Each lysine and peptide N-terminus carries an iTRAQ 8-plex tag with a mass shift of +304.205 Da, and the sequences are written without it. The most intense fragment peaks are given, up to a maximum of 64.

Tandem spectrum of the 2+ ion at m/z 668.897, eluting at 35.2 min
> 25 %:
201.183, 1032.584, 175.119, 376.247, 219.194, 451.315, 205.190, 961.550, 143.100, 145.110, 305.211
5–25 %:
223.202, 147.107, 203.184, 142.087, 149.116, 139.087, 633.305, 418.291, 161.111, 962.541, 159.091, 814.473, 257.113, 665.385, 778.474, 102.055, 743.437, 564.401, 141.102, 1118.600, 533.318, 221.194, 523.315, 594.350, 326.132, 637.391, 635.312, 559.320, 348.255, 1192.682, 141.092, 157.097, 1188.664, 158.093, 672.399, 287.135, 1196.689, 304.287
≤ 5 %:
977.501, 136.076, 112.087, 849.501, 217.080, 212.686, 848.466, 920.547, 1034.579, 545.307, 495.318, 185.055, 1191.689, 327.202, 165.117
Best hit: AFAALAALER
Match confidence: almost certain, 99%
Mods: only the fixed ones
Monoisotopic mass: 1335.7817 Da
Matched intensity: 32%
Precursor neutral mass: 1335.779 Da
Residues whose order the peaks leave open: L8-E9
Fragment matches: 175.119 [y1+], 376.247 [b1+], 961.550 [y9+], 305.211 [cleaved tag], 814.473 [y8+], 665.385 [b4+], 778.474 [b5+], 102.055 [E immonium], 743.437 [y7+], 523.315 [b2+], 594.350 [b3+], 637.391 [a4+], 559.320 [y5+], 348.255 [a1+], 158.093 [y1-NH3+], 672.399 [y6+], 287.135 [y2-NH3+], 112.087 [R-NH3 immonium], 849.501 [b6+], 920.547 [b7+], 495.318 [a2+], 327.202 [internal AALA]

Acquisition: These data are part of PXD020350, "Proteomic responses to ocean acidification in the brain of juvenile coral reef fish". Material from Acanthochromis polyacanthus was analysed. Sample details: material: whole brain; time: juvenile, 5 weeks old; extract: protein, tryptic peptides, SCX fractionated; mixed channels: control and elevated CO2 (short-term, long-term, inter-generational) for sensitive and tolerant parental phenotypes. Protein cleavage by trypsin. The instrument used was Q Exactive HF.